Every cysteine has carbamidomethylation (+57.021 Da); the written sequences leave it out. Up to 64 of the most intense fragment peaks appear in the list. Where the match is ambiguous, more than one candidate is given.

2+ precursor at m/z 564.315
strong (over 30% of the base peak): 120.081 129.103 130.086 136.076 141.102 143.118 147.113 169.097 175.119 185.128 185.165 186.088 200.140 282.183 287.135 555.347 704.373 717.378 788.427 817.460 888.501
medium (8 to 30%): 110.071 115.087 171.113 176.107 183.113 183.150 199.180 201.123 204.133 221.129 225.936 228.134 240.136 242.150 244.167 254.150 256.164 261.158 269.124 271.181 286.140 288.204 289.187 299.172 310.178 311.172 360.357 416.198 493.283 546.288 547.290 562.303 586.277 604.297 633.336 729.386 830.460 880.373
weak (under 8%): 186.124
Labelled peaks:
147.113	y1
289.187	y3
562.303	y5
633.336	y6
704.373	y7
817.460	y8
888.501	y9
493.283	y10++
240.136	b3
311.172	b4
129.103	y1-H2O
130.086	y1-NH3
200.140	y2-H2O
201.123	y2-NH3
115.087	a2
256.164	int ALA
282.183	int PAL
416.198	int LAAC
Interpretation: AAPALAACIAAK (prob. 99%)
Formula: C49H86N14O14S | Monoisotopic mass: 1126.6169 Da | Matched intensity: 35% | Bond coverage: 8 of 11 | Protein match: WPP domain-containing protein (A0A3Q7IZX3) | Position in protein: 424-435 | Protein's organism: Solanum lycopersicum | Neutral mass: 1126.615 Da | Order not shown by the fragments: C8-I9

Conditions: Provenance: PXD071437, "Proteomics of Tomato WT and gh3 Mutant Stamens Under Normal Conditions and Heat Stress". This sample is of Solanum lycopersicum origin. The sample: strain: Micro-Tom; material: stamens from 10 mm floral buds. Digestion was done with trypsin. Spectra were acquired on Q Exactive.